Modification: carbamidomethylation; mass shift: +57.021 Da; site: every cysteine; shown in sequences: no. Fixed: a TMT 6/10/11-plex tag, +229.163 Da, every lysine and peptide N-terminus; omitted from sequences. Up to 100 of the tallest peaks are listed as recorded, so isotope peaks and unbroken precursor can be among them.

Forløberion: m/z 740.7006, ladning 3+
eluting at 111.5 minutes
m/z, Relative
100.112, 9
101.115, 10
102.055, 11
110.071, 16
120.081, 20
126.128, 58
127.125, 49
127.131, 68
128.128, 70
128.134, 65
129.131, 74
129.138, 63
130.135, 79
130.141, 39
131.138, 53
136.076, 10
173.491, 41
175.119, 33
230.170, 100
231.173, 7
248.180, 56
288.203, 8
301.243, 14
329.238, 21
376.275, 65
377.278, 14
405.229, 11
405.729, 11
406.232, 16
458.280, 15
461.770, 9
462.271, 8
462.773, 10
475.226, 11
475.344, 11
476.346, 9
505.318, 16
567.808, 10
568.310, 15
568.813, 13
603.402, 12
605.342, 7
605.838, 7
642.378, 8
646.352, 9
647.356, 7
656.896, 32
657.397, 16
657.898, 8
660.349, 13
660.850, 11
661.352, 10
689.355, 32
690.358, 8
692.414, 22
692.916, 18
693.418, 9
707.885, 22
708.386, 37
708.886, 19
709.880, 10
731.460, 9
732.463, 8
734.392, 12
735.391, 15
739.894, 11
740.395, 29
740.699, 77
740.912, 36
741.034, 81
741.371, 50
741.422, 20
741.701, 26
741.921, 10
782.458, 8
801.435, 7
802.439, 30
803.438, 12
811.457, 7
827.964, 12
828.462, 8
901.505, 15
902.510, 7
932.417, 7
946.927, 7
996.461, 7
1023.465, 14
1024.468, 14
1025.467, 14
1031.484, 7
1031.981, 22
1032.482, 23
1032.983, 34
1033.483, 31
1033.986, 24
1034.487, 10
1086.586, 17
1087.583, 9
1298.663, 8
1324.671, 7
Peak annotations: tag ion = 230.17 | parent+++ iso1 = 741.03 | reporter = 130.14 | parent+++ = 740.70 | reporter = 129.13 | reporter = 128.13 | reporter = 127.13 | reporter = 128.13 | y1+ = 376.28 | reporter = 129.14 | reporter = 126.13 | reporter = 131.14 | parent+++ iso2 = 741.37 | reporter = 127.13 | reporter = 130.14 | parent+++ iso3 = 741.70 | b1+ = 329.24 | immonium F = 120.08 | b2+ = 458.28 | a1+ = 301.24 | b6+ = 1023.47 | b6+ iso1 = 1024.47 | b6+ iso2 = 1025.47 | y1+ iso1 = 377.28 | y3+ = 603.40 | b4+ = 734.39 | y2+ = 475.34 | immonium E = 102.06 | y5+ = 731.46 | y5+ iso1 = 732.46 | tag ion iso1 = 231.17
Peptide: VEFECEVSEEGAQVK with a sodium ion in place of a proton (+21.982 Da) (unlocalised)
Match probability: 0.90
Neutral mass: 2219.080 Da

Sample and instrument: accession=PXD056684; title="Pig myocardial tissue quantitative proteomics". Sample species: Sus scrofa domesticus. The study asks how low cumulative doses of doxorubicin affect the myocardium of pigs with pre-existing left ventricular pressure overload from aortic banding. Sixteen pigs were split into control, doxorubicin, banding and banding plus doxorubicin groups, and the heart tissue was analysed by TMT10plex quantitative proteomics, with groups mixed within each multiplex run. Digest: trypsin. Tandem mass spectra were obtained on Orbitrap Fusion by means of HCD fragmentation.